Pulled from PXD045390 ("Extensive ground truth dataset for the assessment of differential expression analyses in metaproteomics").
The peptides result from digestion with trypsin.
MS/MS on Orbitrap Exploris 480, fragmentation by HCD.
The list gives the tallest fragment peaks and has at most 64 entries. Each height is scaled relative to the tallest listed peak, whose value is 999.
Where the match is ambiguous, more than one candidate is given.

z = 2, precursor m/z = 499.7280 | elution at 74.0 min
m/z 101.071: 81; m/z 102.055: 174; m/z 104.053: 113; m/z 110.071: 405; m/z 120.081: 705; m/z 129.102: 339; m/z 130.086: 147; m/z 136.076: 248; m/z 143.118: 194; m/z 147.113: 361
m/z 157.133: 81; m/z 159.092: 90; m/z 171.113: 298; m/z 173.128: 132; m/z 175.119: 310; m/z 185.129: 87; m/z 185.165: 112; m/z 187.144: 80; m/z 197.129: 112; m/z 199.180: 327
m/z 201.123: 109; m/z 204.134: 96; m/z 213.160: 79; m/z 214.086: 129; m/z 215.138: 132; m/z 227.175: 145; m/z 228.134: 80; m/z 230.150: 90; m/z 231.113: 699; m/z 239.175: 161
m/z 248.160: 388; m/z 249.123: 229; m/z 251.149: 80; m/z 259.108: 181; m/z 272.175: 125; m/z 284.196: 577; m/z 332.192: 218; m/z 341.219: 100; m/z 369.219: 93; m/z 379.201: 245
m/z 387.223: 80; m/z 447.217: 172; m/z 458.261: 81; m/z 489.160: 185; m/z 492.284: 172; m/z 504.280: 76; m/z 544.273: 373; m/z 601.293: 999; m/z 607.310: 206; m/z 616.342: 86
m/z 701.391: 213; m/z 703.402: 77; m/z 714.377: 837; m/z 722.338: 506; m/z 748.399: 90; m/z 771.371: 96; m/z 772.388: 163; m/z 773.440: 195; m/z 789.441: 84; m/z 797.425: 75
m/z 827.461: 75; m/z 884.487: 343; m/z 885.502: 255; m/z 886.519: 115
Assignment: EFDDLMTK (99%)
Matched intensity: 29% | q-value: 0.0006 | Order not fixed by the main ion series: E1-F2
Fragment annotation:
m/z 101.071: 81 ?; m/z 102.055: 174 a1; m/z 104.053: 113 immonium M; m/z 110.071: 405 ?; m/z 120.081: 705 immonium F; m/z 129.102: 339 y1-H2O; m/z 130.086: 147 y1-NH3; m/z 136.076: 248 ?; m/z 143.118: 194 ?; m/z 147.113: 361 y1
m/z 157.133: 81 ?; m/z 159.092: 90 ?; m/z 171.113: 298 ?; m/z 173.128: 132 ?; m/z 175.119: 310 ?; m/z 185.129: 87 ?; m/z 185.165: 112 ?; m/z 187.144: 80 ?; m/z 197.129: 112 ?; m/z 199.180: 327 ?
m/z 201.123: 109 ?; m/z 204.134: 96 ?; m/z 213.160: 79 ?; m/z 214.086: 129 ?; m/z 215.138: 132 ?; m/z 227.175: 145 ?; m/z 228.134: 80 ?; m/z 230.150: 90 y2-H2O; m/z 231.113: 699 ?; m/z 239.175: 161 ?
m/z 248.160: 388 y2; m/z 249.123: 229 a2; m/z 251.149: 80 ?; m/z 259.108: 181 b2-H2O; m/z 272.175: 125 ?; m/z 284.196: 577 ?; m/z 332.192: 218 ?; m/z 341.219: 100 ?; m/z 369.219: 93 ?; m/z 379.201: 245 y3
m/z 387.223: 80 ?; m/z 447.217: 172 ?; m/z 458.261: 81 ?; m/z 489.160: 185 b4-H2O; m/z 492.284: 172 y4; m/z 504.280: 76 ?; m/z 544.273: 373 ?; m/z 601.293: 999 ?; m/z 607.310: 206 y5; m/z 616.342: 86 ?
m/z 701.391: 213 ?; m/z 703.402: 77 ?; m/z 714.377: 837 ?; m/z 722.338: 506 y6; m/z 748.399: 90 ?; m/z 771.371: 96 ?; m/z 772.388: 163 ?; m/z 773.440: 195 ?; m/z 789.441: 84 ?; m/z 797.425: 75 ?
m/z 827.461: 75 ?; m/z 884.487: 343 ?; m/z 885.502: 255 ?; m/z 886.519: 115 ?